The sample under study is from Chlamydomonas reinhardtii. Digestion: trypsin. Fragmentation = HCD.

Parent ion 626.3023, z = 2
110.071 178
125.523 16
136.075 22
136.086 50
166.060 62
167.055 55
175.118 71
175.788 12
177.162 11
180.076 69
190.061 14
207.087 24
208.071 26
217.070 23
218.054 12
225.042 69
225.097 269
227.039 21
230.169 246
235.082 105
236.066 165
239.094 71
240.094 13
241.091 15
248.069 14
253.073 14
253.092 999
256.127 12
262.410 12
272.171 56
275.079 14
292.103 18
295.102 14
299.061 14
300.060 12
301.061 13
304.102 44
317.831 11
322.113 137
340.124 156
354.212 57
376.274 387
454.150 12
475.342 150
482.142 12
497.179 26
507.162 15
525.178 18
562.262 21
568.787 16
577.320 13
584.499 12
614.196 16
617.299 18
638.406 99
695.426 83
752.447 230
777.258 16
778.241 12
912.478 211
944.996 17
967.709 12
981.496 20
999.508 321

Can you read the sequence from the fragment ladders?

The neutral mass calculated from the precursor m/z 626.3023 and charge 2+ is 1250.590 Da.

Reading from the C-terminal end, the y series starts at water plus a proton (19.018):
y1 376.274: +357.256 = K(+229.16)
y2 475.342: +99.068 = V
y3 638.406: +163.064 = Y
y4 695.426: +57.020 = G
y5 752.447: +57.021 = G
y6 912.478: +160.031 = C(+57.02)
y7 999.508: +87.030 = S
Last y -> MH+ (whole peptide): 252.09 = possibly D + H (order not shown)

Take a proton (1.007) as the start and read the b series from the N-terminus:
b2 253.092: +252.085 = possibly D + H (order not shown)
b3 340.124: +87.032 = S
b? 614.196: +274.072 = possibly C(+57.02) + N (order not shown)
b? 777.258: +163.062 = Y
What remains between the final b ion and the whole peptide (MH+, less water)? 456.33 = possibly K(+229.16) + V (order not shown)

So far the sequence reads [252.085]SC(+57.02)GGYVK(+229.16), with masses in place of the unread parts.

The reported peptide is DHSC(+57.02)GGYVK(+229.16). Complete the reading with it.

- DH: calculated 252.086, observed 252.085
Its calculated mass is 1250.592 Da, and the precursor gives 1250.590.

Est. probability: 0.99
Peak identities: 110.071: immonium H; 136.075: immonium Y; 225.097: a2; 230.169: cleaved tag; 235.082: b2-18; 248.069: int. SC(+57.02); 253.092: b2; 275.079: int. C(+57.02)GG; 322.113: b3-18; 340.124: b3; 376.274: y1; 475.342: y2; 482.142: b4-18; 568.787: y8(2+); 614.196: b6; 617.299: parent-18(2+); 638.406: y3; 695.426: y4; 752.447: y5; 777.258: b7; 912.478: y6; 981.496: y7-18; 999.508: y7